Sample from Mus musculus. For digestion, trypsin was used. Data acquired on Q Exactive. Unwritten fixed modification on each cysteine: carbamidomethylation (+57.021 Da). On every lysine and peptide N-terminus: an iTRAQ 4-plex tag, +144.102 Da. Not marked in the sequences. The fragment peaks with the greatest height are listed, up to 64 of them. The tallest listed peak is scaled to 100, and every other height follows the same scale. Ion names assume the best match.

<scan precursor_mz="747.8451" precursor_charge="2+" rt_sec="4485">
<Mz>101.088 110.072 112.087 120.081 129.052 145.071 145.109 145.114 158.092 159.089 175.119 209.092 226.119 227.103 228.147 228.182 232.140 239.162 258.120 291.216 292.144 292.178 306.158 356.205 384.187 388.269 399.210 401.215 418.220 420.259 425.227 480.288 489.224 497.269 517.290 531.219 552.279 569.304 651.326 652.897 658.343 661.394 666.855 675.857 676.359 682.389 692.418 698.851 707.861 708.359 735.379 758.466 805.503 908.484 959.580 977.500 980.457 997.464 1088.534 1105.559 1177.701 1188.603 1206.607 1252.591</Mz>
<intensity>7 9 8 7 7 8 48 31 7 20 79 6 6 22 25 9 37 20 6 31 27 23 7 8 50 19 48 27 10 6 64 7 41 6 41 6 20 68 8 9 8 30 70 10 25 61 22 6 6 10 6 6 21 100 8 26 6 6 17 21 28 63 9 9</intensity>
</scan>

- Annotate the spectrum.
  112.09,imm R-NH3
145.11,tag ion
158.09,y1-NH3
175.12,y1
292.14,b1
356.21,b2-CH4SO
384.19,y3-NH3
401.22,y3
489.22,b3-H3PO4
552.28,y5-NH3
569.30,y5
682.39,y6
698.85,prec-H3PO4²⁺
908.48,y8
977.50,y9-H3PO4
1105.56,y10-H3PO4

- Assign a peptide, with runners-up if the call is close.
  M(ox)QS(ph)PELPAPER
Est. probability: 99%

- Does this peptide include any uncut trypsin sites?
  Zero missed sites.

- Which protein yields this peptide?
  Protein scribble homolog (Scrib, Q80U72), residues 1483 to 1493.